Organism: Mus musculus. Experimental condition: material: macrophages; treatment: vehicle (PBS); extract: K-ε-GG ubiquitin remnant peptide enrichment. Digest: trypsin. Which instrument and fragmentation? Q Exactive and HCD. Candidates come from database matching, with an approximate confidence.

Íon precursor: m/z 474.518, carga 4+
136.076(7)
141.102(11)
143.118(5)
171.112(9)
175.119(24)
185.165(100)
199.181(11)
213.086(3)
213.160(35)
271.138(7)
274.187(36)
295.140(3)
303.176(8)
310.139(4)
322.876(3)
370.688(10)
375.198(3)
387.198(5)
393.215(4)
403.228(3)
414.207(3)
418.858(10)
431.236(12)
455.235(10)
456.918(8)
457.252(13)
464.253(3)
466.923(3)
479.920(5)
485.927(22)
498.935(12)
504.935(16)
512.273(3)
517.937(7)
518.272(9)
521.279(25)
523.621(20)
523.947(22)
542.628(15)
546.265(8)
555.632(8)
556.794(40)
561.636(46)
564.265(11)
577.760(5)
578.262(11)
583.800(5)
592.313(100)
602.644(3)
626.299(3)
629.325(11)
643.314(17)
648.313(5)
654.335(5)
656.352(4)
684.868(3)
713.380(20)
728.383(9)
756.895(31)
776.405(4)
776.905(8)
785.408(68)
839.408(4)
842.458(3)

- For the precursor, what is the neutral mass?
  1894.043 Da, which is the difference m/z − 1.00728 multiplied by 4.

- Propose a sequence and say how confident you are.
  VILGSK(+114.04)AAQQRPEEVR 0.99

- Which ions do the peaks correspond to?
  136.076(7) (?)
141.102(11) (?)
143.118(5) (int LG-CO)
171.112(9) (int LG)
175.119(24) (y1+)
185.165(100) (a2+)
199.181(11) (?)
213.086(3) (?)
213.160(35) (b2+)
271.138(7) (int AAQ)
274.187(36) (y2+)
295.140(3) (?)
303.176(8) (?)
310.139(4) (?)
322.876(3) (?)
370.688(10) (?)
375.198(3) (?)
387.198(5) (int GSK(+114.04))
393.215(4) (y6++)
403.228(3) (y3+)
414.207(3) (?)
418.858(10) (?)
431.236(12) (?)
455.235(10) (?)
456.918(8) (?)
457.252(13) (y7++)
464.253(3) (?)
466.923(3) (?)
479.920(5) (?)
485.927(22) (?)
498.935(12) (?)
504.935(16) (y12+++)
512.273(3) (y8-H2O++)
517.937(7) (?)
518.272(9) (?)
521.279(25) (y8++)
523.621(20) (?)
523.947(22) (y13+++)
542.628(15) (?)
546.265(8) (?)
555.632(8) (?)
556.794(40) (y9++)
561.636(46) (y14+++)
564.265(11) (?)
577.760(5) (?)
578.262(11) (?)
583.800(5) (y10-NH3++)
592.313(100) (y10++)
602.644(3) (?)
626.299(3) (?)
629.325(11) (y5+)
643.314(17) (?)
648.313(5) (?)
654.335(5) (?)
656.352(4) (?)
684.868(3) (?)
713.380(20) (y11++)
728.383(9) (?)
756.895(31) (y12++)
776.405(4) (y13-H2O++)
776.905(8) (?)
785.408(68) (y13++)
839.408(4) (?)
842.458(3) (?)

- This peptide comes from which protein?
  Dipeptidyl peptidase 3 (Dpp3, Q99KK7), residues 126 to 141; number of other genes with the same peptide: 1.

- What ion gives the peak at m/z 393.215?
  m/z 393.215 represents y6++, namely the last 6 residues (RPEEVR), charge 2+.

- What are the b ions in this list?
  b2.

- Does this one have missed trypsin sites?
  No missed sites.